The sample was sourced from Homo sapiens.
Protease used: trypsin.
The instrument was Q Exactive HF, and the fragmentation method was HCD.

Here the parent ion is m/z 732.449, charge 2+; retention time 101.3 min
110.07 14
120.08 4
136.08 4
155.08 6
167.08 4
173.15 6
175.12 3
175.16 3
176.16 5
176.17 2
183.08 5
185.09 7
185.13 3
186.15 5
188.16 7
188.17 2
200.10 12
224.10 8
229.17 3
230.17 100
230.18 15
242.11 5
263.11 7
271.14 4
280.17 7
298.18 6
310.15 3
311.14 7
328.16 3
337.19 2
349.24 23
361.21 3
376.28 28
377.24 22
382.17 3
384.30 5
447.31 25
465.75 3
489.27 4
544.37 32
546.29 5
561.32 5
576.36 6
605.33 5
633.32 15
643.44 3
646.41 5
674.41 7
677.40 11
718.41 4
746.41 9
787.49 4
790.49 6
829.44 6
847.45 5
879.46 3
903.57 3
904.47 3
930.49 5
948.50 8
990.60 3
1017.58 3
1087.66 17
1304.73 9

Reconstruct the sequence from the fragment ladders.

Neutral mass 1462.883 Da (precursor m/z 732.449, 2+).

The y series is read from the C-terminus and starts from water plus a proton (19.018):
y1 376.28: +357.26 = K(+229.16)
y2 447.31: +71.03 = A
y3 576.36: +129.05 = E
y4 677.40: +101.04 = T
y5 790.49: +113.09 = L/I
y6 903.57: +113.08 = L/I
y7 990.60: +87.03 = S
y8 1087.66: +97.06 = P
Whole peptide (MH+) minus the last y ion: 376.23 = F with the terminal +229.16

Start at 1.007 (a proton) and follow the b series from the N-terminus:
b1 377.24: +376.23 = F with the terminal +229.16
b3 561.32: +184.08 = a mass that would fit P + S
b4 674.41: +113.09 = L/I
b5 787.49: +113.08 = L/I
b7 1017.58: +230.09 = a mass that would fit E + T, or M + V
Step from the final b ion to the whole peptide (MH+ - H2O): 428.30 = a mass that would fit A + K(+229.16)

Answer: the peptide is [TMT6plex]-FPSLLTEAK[TMT6plex], with calculated mass 1462.880 Da. Telling L from I takes more than these masses.

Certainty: 99%
Fragment ions: 120.08 (Imm-F); 230.17 (intact tag); 280.17 (internal PSL-H2O); 298.18 (internal PSL); 349.24 (a1); 376.28 (y1); 377.24 (b1); 447.31 (y2); 561.32 (b3); 576.36 (y3); 646.41 (a4); 674.41 (b4); 677.40 (y4); 787.49 (b5); 790.49 (y5); 903.57 (y6); 990.60 (y7); 1017.58 (b7); 1087.66 (y8)